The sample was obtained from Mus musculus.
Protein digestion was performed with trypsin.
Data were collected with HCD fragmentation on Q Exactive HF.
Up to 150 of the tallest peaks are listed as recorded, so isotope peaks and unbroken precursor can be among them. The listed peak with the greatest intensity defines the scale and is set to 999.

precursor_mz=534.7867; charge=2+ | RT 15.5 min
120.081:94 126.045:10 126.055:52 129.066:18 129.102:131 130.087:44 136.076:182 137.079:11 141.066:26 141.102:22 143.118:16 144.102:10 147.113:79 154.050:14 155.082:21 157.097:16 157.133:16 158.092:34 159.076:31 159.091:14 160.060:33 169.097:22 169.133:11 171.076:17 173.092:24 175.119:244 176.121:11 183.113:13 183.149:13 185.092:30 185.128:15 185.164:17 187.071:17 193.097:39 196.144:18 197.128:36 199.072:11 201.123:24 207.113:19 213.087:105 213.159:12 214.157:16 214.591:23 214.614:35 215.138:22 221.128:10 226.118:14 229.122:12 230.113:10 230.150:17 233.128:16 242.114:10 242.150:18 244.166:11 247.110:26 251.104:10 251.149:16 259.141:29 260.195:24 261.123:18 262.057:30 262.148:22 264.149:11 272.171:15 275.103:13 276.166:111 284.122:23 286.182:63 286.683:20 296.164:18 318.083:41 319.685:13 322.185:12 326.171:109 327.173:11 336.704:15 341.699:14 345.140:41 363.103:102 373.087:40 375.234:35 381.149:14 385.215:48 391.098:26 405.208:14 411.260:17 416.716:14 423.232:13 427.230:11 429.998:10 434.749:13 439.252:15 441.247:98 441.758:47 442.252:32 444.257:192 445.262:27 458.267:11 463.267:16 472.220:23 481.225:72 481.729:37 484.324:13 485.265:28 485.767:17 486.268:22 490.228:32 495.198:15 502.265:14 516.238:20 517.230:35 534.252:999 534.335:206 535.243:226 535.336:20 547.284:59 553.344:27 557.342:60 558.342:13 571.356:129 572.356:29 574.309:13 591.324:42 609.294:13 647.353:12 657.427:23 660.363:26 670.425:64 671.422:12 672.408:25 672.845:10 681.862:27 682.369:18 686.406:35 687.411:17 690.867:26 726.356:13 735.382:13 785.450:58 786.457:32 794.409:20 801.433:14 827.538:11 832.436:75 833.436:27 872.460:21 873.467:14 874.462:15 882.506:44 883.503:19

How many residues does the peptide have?
Its length is 10 residues.

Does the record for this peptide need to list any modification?
Modifications to report: none.

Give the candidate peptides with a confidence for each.
GEPDIIPATR
Estimated probability: 0.99

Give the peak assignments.
* 175.119 = y1 +R
* 276.166 = y2 +T
* 444.257 = y4 +PA
* 557.342 = y5 +I
* 670.425 = y6 +I
* 785.450 = y7 +D
* 882.506 = y8 +P
* 441.758 = y8²⁺
* 187.071 = b2 +GE
* 284.122 = b3 +P
* 158.092 = y1-NH3
* 259.141 = y2-NH3
* 427.230 = y4-NH3
* 159.076 = a2
* 326.171 = int. PDI
* 439.252 = int. PDII
* 176.121 = y1 13C
* 327.173 = int. PDI 13C
* 445.262 = y4 13C
* 558.342 = y5 13C
* 786.457 = y7 13C
* 883.503 = y8 13C

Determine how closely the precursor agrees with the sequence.
The error is -2.1 ppm relative to the theoretical m/z of 534.7878.

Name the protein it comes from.
Katanin p80 WD40 repeat-containing subunit B1 (Katnb1, Q8BG40), residues 453 to 462.